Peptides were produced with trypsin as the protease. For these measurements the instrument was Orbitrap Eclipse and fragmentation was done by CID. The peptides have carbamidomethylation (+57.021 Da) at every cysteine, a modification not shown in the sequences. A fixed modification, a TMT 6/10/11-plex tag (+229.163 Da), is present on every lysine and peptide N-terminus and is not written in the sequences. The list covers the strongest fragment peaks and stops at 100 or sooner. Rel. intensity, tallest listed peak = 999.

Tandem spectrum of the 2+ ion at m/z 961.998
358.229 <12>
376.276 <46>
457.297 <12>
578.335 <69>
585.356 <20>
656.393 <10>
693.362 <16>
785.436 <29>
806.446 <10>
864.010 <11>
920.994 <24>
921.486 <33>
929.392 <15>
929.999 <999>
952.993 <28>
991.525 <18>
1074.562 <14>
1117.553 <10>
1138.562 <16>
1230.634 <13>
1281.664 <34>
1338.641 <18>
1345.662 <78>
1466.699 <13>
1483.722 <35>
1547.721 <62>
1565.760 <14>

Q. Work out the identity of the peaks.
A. b1 358.229, y1 376.276, b2 457.297, y3 578.335, b3 585.356, b4 656.393, y4 693.362, b5 785.436, y5 806.446, precursor-64^2 929.999, precursor-18^2 952.993, y7 991.525, y8-64 1074.562, b8 1117.553, y8 1138.562, b9 1230.634, b10-64 1281.664, y10 1338.641, b10 1345.662, y11 1466.699, b12-64 1483.722, b12 1547.721, y12 1565.760

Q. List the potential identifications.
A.
- QVQAEM[+15.9949]GQIDSDK (99%)

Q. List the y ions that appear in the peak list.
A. y1, y3, y4, y5, y7, y8, y10, y11 and y12.

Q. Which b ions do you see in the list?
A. b1, b2, b3, b4, b5, b8, b9, b10 and b12.

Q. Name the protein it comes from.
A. Endoplasmic reticulum-resident calcium binding protein (ERC, Q8IIR7), residues 99 to 111.